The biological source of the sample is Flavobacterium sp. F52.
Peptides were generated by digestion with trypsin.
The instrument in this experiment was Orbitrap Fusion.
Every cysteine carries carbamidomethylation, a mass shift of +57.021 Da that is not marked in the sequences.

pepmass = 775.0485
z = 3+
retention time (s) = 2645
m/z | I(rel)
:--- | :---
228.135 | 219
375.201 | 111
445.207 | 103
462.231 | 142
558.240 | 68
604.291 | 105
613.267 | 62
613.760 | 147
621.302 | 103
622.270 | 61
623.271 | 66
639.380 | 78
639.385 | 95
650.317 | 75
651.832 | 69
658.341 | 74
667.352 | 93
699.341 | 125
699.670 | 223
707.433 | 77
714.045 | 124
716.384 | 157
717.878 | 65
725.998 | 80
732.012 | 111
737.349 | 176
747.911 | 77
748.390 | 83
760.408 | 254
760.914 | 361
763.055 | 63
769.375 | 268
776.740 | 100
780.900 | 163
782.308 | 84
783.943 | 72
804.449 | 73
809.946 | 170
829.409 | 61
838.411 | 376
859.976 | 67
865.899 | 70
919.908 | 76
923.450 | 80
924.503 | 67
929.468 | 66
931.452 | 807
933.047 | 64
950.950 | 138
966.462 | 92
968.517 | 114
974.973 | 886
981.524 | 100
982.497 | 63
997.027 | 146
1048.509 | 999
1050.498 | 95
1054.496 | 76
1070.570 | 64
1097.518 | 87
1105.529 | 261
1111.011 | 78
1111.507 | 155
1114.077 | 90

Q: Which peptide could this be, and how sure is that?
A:
1) LNFSWDEVHDIAEQLEHIK (0.99)

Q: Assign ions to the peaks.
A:
* 639.38 = y5
* 716.38 = y12++
* 780.90 = y13++
* 838.41 = y14++
* 931.45 = y15++
* 974.97 = y16++
* 650.32 = y16+++
* 1048.51 = y17++
* 699.34 = y17+++
* 1105.53 = y18++
* 737.35 = y18+++
* 228.14 = b2
* 375.20 = b3
* 462.23 = b4
* 622.27 = b10++
* 658.34 = y11-NH3++
* 829.41 = y14-H2O++
* 966.46 = y16-NH3++
* 445.21 = b4-NH3
* 613.27 = b10-H2O++
* 613.76 = b10-NH3++
* 769.38 = parent-NH3+++
* 699.67 = y17+++ M+1